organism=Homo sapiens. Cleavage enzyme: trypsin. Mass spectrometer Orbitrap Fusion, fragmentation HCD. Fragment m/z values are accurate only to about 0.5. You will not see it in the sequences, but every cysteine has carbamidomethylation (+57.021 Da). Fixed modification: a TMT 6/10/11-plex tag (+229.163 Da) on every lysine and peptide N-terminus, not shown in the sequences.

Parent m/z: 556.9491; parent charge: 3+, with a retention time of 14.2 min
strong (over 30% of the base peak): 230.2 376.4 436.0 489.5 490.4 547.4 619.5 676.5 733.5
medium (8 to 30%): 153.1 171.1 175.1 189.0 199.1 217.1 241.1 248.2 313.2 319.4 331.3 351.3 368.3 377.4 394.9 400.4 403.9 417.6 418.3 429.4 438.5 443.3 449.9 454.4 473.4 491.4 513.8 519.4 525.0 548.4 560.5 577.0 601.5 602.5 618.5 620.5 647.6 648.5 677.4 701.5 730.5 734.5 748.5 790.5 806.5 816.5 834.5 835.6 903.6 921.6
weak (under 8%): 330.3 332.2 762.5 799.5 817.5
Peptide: TSEEGTSEENK, 99%
Modified residues: only the fixed ones
Calculated monoisotopic mass: 1667.8256 Da
Share of listed intensity explained: 55%
Bond coverage: 9 of 10
Protein match: General transcription factor 3C polypeptide 3 (GTF3C3, Q9Y5Q9)
Protein positions: 361-371
Protein's organism: Homo sapiens
Labelled peaks: y1 376.4, y2 490.4, y3 619.5, y4 748.5, b1 331.3, b3 547.4, b4 676.5, b5 733.5, b6 834.5, b7 921.6, b10 2+ 647.6, y2-NH3 473.4, y3-H2O 601.5, y4-H2O 730.5, b6-H2O 816.5, b7-H2O 903.6, a3 519.4, a4 648.5, b2 or y5 2+ 418.3, y1 iso1 377.4, y2 iso1 491.4, b3 iso1 548.4, y3 iso1 620.5, b4 iso1 677.4, b5 iso1 734.5